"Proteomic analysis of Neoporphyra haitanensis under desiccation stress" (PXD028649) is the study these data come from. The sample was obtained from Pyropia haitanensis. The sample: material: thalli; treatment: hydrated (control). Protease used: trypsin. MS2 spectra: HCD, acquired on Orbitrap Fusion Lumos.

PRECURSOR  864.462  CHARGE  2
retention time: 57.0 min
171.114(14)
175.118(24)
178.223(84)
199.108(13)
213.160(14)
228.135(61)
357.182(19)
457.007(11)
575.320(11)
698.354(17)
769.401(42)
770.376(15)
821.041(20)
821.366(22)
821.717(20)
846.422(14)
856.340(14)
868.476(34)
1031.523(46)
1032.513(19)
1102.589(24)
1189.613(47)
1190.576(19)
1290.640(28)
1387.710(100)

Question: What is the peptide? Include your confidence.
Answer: LNLPTSAYVASFAFAR
Posterior probability: 0.99

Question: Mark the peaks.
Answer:
- 171.114: VA internal
- 175.118: y1
- 199.108: PT internal
- 228.135: b2
- 698.354: y6
- 769.401: y7
- 868.476: y8
- 1031.523: y9
- 1102.589: y10
- 1189.613: y11
- 1290.640: y12
- 1387.710: y13

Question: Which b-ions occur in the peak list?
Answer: b2.

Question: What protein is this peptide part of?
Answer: R-phycoerythrin alpha chain (cpeA, O20206, Pyropia yezoensis), residues 120 to 135; the same sequence is also encoded elsewhere (other genes: 1).

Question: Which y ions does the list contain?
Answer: y1, y6, y7, y8, y9, y10, y11, y12 and y13.